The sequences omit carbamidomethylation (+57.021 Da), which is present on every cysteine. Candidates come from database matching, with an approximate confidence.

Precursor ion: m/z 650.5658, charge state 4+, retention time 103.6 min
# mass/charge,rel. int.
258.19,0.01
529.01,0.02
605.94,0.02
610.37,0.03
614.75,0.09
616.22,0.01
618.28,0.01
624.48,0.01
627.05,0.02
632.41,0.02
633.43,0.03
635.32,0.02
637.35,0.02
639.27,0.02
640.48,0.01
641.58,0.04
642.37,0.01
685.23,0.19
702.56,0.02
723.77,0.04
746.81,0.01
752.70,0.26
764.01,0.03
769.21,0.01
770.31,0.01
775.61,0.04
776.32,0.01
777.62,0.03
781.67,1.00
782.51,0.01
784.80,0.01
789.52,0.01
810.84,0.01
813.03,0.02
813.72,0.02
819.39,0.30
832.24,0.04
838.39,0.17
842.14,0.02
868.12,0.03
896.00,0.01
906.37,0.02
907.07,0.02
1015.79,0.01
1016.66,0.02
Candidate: SGLSSDLKEEWDQYSKEELVEK 99%
Theoretical neutral mass: 2598.2337 Da | Mass error: +0.1 ppm | Share of listed intensity explained: 72% | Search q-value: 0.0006 | Neutral mass: 2598.234 Da | Residues whose order the peaks leave open: S5-D6, L7-E9, W11-D12, Q13-K22
Peaks accounted for:
627.05 y10++
777.62 y12++
842.14 y13++
685.23 y16+++
752.70 y18+++
781.67 y19+++
819.39 y20+++
838.39 y21+++

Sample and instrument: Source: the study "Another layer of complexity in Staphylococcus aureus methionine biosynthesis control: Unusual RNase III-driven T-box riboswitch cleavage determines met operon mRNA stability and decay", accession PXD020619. The sample originates from Staphylococcus aureus subsp. aureus str. Newman. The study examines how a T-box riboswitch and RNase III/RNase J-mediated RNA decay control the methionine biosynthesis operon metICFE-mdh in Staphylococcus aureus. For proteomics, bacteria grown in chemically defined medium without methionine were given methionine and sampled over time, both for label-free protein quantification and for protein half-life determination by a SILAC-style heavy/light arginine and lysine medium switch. Proteins were cut into peptides with trypsin. The method of fragmentation was CID. Low-resolution MS/MS; allow 0.5 m/z on fragment masses.